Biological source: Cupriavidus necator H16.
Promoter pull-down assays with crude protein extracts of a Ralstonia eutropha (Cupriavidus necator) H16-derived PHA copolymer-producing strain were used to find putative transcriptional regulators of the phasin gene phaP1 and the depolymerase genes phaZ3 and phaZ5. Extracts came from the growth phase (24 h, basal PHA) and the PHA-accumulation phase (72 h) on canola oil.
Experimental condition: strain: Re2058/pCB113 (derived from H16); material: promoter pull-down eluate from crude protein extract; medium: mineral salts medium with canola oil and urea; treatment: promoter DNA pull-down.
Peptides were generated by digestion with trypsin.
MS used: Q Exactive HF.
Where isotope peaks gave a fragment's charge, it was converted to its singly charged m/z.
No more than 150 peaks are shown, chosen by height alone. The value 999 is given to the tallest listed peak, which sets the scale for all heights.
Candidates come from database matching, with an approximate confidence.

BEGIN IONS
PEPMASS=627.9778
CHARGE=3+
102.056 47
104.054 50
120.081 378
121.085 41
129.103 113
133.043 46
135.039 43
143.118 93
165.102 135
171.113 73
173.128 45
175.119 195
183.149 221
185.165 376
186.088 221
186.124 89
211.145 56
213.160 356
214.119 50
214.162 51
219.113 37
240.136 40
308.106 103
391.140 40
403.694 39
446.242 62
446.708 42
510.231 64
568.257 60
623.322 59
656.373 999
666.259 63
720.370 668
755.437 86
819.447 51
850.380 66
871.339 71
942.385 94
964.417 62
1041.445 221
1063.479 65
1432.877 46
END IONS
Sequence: FC(cam)TAEGLANVVPLSTM(ox)R (0.99)
PTMs: carbamidomethylation on C2 and oxidation on M16
Molecular formula: C80H132N22O26S2
Calculated monoisotopic mass: 1880.9125 Da
Bonds covered: 9 of 16
Protein match: Thiol peroxidase (tpx, Q0K6X1)
Protein positions: 93-109
Organism: Cupriavidus necator
Stretches of unproven order: F1-C2, T3-G6, L7-A8, S14-M16
Marked peaks:
102.056: imm. E
104.054: imm. M
120.081: imm. F
121.085: imm. F iso1
133.043: imm. C(cam)
175.119: y1
308.106: b2
391.140: b3-H2O
510.231: y4
623.322: y5
656.373: y6-CH4SO
666.259: b6
720.370: y6
755.437: y7-CH4SO
819.447: y7
850.380: b8
964.417: b9
1063.479: b10